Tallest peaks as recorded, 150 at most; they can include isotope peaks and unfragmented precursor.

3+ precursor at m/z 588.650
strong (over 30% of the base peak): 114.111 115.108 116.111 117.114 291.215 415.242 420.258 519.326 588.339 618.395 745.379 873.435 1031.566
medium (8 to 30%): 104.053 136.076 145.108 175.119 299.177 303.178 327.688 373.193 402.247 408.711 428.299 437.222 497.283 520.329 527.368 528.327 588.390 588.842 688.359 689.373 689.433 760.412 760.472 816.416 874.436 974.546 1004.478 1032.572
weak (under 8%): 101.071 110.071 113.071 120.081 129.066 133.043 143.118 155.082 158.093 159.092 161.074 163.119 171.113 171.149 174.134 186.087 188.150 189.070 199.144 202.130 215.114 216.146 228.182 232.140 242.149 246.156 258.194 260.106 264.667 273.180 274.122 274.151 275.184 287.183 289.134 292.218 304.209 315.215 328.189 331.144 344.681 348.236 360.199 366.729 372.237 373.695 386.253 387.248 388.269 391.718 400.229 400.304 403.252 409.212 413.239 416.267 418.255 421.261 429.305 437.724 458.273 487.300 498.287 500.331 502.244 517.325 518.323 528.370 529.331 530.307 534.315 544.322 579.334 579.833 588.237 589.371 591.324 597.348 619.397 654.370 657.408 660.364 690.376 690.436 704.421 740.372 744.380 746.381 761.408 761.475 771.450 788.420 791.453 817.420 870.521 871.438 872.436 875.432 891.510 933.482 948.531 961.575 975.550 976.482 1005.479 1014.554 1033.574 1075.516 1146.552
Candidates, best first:
* [iTRAQ4plex]-AAQLC[Carbamidomethyl]GAGMAAVVEK[iTRAQ4plex], confident
Modified residues: an iTRAQ 4-plex tag on the N-terminus, carbamidomethylation on C5 and an iTRAQ 4-plex tag on K15
Molecular formula: C69[13C]6H130N20[15N]2O22S2
Calculated mass: 1762.9313 Da
Backbone bonds with an ion: 14 of 14
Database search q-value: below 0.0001
Organism: Mus musculus
Precursor neutral mass: 1762.928 Da
Stretches of unproven order: none
Peaks accounted for:
b8 873.435
y3 519.326
y1 291.215
y2 420.258
reporter ion 116.111
b3 415.242
reporter ion 115.108
reporter ion 117.114
reporter ion 114.111
b6 745.379
y4 618.395
b4 528.327
y5 689.433
y2-H2O 402.247
b8 iso1 874.436
b7 816.416
imm. M 104.053
tag ion 145.108
b5 688.359
y6 760.472
b9 1004.478
internal MAAV 373.193
y3 iso1 520.329
b10 1075.516
b2 287.183
y5 iso1 690.436
b6 iso1 746.381
a3 387.248
a4 500.331
internal VV-CO 171.149
internal AV-CO 143.118
y4 iso1 619.397
internal QL 242.149
a5 660.364
imm. C(cam) 133.043
a7 788.420
internal AV 171.113
y2 iso1 421.261
internal AGM 260.106
b4 iso1 529.331
b7 iso1 817.420
b11 1146.552
y1 iso1 292.218
internal GAG 186.087
b1 216.146
y8 948.531
internal GM 189.070
internal VVE 328.189
internal LC[Carbamidomethyl] 274.122
b8 iso2 875.432
b9 iso1 1005.479
internal LC[Carbamidomethyl]G 331.144
internal VV 199.144
a9 976.482
y6 iso1 761.475
imm. Q 101.071
internal GM-CO 161.074
y7 891.510
y2-H2O iso1 403.252
a1 188.150
internal GA 129.066

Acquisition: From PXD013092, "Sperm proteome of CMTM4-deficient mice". Organism of origin: Mus musculus. Sample conditions: material: sperm; itraq mix: Cmtm4 knockout and wild type. Digestion enzyme: trypsin. The spectra were recorded on Q Exactive.